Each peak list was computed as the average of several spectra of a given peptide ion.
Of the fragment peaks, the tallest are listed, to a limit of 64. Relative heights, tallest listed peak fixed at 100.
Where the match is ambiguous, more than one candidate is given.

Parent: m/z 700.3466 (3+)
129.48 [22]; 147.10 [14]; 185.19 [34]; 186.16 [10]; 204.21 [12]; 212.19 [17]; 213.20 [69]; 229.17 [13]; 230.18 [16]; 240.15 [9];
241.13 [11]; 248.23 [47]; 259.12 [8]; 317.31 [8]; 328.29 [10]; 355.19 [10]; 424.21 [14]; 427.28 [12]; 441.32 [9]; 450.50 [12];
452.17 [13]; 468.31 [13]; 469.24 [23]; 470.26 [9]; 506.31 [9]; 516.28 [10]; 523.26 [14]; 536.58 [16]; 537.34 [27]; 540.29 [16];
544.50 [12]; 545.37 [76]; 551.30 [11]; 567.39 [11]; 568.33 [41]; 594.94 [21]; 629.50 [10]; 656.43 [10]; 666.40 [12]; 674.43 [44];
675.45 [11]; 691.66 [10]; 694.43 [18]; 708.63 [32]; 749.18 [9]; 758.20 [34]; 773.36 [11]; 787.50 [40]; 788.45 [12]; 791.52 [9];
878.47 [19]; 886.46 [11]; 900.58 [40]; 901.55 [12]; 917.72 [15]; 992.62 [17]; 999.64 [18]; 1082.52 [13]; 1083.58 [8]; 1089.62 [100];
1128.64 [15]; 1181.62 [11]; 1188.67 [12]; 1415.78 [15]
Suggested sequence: QENNVVGTEEVILHSSDTK [99%]
Modifications: none
Molecular formula: C87H143N25O35
Theoretical neutral mass: 2098.0178 Da
Share of listed intensity explained: 48%
Order not shown by the fragments: Q1-V5, G7-T8, S15-D17
Annotated peaks:
147.10: y_1+
230.18: a_2+
240.15: b_2-H2O+
241.13: b_2-NH3+
248.23: y_2+
355.19: b_3-NH3+
468.31: b_4-H2O+
469.24: b_4-NH3+
470.26: b_4-NH3+ 13C
537.34: y_5+
567.39: b_5-H2O+
568.33: b_5-NH3+
629.50: y_11++
656.43: y_6-H2O+ or a_6+
666.40: b_6-H2O+
674.43: y_6+
675.45: y_6+ 13C
694.43: precursor-H2O+++
708.63: y_13++
758.20: y_14++
787.50: y_7+
788.45: y_7+ 13C
900.58: y_8+
901.55: y_8+ 13C
917.72: b_17-H2O++
999.64: y_9+
1082.52: b_10-H2O+
1083.58: b_10-H2O+ 13C
1128.64: y_10+
1181.62: b_11-H2O+
1415.78: y_13+

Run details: Biological source: Zea mays. Fragmentation method: HCD. Expect fragment mass errors of up to 0.5 m/z.